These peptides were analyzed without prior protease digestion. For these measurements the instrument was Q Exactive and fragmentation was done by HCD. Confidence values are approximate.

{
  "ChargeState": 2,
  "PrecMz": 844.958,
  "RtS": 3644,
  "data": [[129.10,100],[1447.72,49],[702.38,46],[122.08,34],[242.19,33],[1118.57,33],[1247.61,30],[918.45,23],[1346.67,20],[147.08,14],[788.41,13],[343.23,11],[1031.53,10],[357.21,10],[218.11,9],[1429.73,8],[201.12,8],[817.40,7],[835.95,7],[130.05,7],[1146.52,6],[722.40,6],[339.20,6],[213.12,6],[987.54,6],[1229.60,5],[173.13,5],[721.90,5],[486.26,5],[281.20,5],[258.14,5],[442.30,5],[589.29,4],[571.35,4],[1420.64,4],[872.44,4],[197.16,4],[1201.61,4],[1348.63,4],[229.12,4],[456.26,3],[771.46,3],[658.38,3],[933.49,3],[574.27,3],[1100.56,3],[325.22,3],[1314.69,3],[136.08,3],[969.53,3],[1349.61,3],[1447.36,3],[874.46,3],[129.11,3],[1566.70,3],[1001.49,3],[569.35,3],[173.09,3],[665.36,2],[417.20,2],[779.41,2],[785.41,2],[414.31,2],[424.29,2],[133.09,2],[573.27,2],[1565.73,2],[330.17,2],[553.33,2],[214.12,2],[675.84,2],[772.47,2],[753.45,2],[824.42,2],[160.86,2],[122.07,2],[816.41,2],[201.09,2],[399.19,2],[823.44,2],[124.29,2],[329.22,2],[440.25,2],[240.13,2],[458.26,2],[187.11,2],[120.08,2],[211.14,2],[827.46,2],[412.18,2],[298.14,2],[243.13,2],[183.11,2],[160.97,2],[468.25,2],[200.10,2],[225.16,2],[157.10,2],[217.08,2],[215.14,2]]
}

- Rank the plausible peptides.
  IKTVESITDIRADID
Est. probability: 99%

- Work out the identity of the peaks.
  [(129.11, "Imm-R"), (173.13, "internal-TV-CO"), (183.11, "internal-TV-H2O"), (201.12, "internal-TV"), (215.14, "internal-IT"), (217.08, "internal-ES"), (225.16, "b2-NH3"), (229.12, "y2-H2O"), (242.19, "b2"), (325.22, "b3-H2O"), (329.22, "internal-KTV"), (330.17, "internal-TVE"), (343.23, "b3"), (414.31, "a4"), (417.20, "internal-TVES"), (424.29, "b4-H2O"), (442.30, "b4"), (456.26, "internal-DIRA"), (458.26, "internal-KTVE"), (553.33, "b5-H2O"), (571.35, "b5"), (589.29, "y5"), (658.38, "b6"), (702.38, "y6"), (721.90, "b13(2+)"), (722.40, "b13(2+) iso1"), (753.45, "b7-H2O"), (771.46, "b7"), (779.41, "y14-H2O(2+)"), (788.41, "y14(2+)"), (817.40, "y7"), (835.95, "precursor-H2O(2+)"), (918.45, "y8"), (969.53, "b9-H2O"), (987.54, "b9"), (1031.53, "y9"), (1100.56, "y10-H2O"), (1118.57, "y10"), (1229.60, "y11-H2O"), (1247.61, "y11"), (1346.67, "y12"), (1447.72, "y13")]